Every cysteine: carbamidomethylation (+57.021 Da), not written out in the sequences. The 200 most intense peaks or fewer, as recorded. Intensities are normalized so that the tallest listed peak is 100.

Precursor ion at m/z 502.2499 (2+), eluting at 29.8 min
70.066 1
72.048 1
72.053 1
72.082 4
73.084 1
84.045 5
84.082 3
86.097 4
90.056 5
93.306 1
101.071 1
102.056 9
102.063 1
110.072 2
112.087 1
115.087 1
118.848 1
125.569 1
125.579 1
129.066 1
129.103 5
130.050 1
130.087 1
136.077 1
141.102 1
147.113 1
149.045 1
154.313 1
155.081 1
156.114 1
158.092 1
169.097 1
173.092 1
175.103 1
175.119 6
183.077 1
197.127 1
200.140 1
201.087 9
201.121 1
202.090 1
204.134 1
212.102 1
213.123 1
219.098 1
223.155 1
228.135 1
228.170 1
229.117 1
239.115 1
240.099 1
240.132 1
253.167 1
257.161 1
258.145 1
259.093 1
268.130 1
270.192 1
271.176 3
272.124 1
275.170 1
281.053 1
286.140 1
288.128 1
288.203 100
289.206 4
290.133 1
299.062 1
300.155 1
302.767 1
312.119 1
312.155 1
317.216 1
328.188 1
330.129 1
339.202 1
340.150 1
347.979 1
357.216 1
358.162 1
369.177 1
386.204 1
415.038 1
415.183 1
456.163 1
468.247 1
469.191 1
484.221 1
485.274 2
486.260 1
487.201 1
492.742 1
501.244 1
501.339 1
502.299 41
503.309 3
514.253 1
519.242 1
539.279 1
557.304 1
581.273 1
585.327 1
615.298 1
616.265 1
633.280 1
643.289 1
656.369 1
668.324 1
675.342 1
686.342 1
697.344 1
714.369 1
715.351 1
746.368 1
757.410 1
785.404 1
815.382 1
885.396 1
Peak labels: 90.056: y1, 219.098: y2, 290.133: y3, 228.170: b2, 357.216: b3, 486.260: b4, 585.327: b5, 714.369: b6, 785.404: b7, 201.087: y2-18, 272.124: y3-18, 339.202: b3-18, 468.247: b4-18, 697.344: b6-17, 757.410: a7, 72.082: imm(V), 84.045: imm(E-18), 84.082: imm(K-17), 102.056: imm(E), 73.084: imm(V) isotope, 202.090: y2-18 isotope
Likeliest peptide: VKEEVEAEA
Confidence: fairly high
Chemical formula: C42H70N10O18; Calculated monoisotopic mass: 1002.4870 Da; Matched intensity: 17%; Backbone bonds with an ion: 7 of 8; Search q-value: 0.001; Measured neutral mass: 1002.485 Da

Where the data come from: Sample species: Drosophila melanogaster. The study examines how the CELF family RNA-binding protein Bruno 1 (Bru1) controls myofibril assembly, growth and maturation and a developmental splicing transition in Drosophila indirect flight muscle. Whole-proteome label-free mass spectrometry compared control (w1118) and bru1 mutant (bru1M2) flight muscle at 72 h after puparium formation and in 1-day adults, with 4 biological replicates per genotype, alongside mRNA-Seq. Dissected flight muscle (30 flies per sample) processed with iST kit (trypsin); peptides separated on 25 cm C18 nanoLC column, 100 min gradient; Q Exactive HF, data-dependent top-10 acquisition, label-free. Sample conditions: material: flight muscle. Peptides were generated by digestion with trypsin. For these measurements the instrument was Q Exactive HF and fragmentation was done by HCD.